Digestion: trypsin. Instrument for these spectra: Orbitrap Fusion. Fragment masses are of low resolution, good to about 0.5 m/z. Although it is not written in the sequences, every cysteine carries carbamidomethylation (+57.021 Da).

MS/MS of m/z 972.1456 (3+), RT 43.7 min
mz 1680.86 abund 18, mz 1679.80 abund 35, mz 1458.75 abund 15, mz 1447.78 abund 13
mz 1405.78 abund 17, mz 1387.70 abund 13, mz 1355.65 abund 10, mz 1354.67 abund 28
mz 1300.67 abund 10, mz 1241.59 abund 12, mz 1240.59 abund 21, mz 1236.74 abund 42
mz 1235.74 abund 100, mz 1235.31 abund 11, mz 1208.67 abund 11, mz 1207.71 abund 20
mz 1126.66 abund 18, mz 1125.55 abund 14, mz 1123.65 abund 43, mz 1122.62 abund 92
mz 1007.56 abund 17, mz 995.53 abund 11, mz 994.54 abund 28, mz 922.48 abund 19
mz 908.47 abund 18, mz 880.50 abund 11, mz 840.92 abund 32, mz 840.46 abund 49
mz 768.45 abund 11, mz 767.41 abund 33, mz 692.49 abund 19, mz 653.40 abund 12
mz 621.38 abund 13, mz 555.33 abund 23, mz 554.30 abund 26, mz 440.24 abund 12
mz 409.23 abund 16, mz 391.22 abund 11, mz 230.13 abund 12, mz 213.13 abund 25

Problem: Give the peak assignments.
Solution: 1235.74 b12; 1122.62 b11; 840.46 y14^2+; 1123.65 b11 isotope; 1236.74 b12 isotope; 1679.80 y14; 767.41 y6; 1354.67 y11; 994.54 y8; 554.30 y4; 1240.59 y10; 1207.71 a12; 692.49 b7; 1680.86 y14 isotope; 908.47 b9; 1007.56 b10; 1125.55 y9; 621.38 b6; 1447.78 b14; 653.40 y5; 1241.59 y10 isotope; 995.53 y8 isotope; 880.50 y7; 391.22 y3; 768.45 y6 isotope; 1355.65 y11 isotope

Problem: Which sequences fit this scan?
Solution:
#1 TVLHGIATDVDIPDINDMNINVYDEK (99%)